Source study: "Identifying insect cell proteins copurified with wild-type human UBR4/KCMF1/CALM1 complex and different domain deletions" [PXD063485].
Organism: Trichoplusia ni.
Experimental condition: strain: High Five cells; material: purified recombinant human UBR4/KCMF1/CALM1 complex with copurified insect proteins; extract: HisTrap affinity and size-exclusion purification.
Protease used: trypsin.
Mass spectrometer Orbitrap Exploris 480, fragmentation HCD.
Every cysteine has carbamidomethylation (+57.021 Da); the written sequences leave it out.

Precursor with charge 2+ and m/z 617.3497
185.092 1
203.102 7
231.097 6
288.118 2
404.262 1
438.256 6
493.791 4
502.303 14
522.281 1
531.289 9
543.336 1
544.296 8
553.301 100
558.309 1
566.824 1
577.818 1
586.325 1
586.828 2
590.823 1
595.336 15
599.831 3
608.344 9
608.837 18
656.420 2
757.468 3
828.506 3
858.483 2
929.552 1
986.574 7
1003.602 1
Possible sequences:
#1 TEGTATIRTRK [high, 99%]
Molecular formula: C50H92N18O18
Calculated monoisotopic mass: 1232.6837 Da
Intensity explained: 38%
Bond coverage: 5 of 10
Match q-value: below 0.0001
Protein match: 40S ribosomal protein S24 (LOC113494829, A0A7E5VLP1)
Position in protein: 2-12
Taxon: Trichoplusia ni
Observed mass: 1232.685 Da
Residues whose order the peaks leave open: T4-R8, T9-R10
What each peak is: 404.262 [y3+], 1003.602 [y9+], 502.303 [y9++], 566.824 [y10++], 231.097 [b2+], 288.118 [b3+], 544.296 [b10++], 543.336 [y4-NH3+], 656.420 [y5-NH3+], 757.468 [y6-NH3+], 828.506 [y7-NH3+], 929.552 [y8-NH3+], 986.574 [y9-NH3+], 493.791 [y9-NH3++], 558.309 [y10-NH3++], 203.102 [a2+], 608.344 [p-H2O++], 608.837 [p-NH3++]